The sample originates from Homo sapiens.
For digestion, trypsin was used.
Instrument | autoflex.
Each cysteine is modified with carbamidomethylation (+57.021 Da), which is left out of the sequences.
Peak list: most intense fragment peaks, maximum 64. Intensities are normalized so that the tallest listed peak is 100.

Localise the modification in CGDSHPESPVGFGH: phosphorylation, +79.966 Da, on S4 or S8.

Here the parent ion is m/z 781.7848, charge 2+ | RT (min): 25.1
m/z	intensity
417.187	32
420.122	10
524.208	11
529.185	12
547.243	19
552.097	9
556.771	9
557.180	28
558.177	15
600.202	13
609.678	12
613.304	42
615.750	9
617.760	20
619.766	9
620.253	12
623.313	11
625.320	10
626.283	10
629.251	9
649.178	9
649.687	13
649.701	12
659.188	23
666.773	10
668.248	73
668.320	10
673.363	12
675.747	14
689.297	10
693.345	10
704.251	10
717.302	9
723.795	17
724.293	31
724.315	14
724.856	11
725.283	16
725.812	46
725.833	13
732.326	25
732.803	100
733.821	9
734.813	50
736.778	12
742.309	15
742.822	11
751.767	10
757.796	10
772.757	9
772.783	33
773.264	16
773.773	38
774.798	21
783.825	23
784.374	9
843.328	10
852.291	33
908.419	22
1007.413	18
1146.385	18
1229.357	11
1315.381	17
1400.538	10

Agreement with b4 at 420.122 and b5 at 557.180 is found for S8 but not for S4. S8 carries the modification: CGDSHPES[+79.9663]PVGFGH.

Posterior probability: 98%
Fragment annotation: y4 = 417.187, b4 = 420.122, a5 = 529.185, b5 = 557.180, y6 = 613.304, y11(2+) = 615.750, b12(2+) = 675.747, b13(2+) = 704.251, prec-H3PO4(2+) = 732.803, prec-H2O(2+) = 772.783, prec-NH3(2+) = 773.264, b8-H3PO4 = 852.291, y9-H3PO4 = 908.419, b10 = 1146.385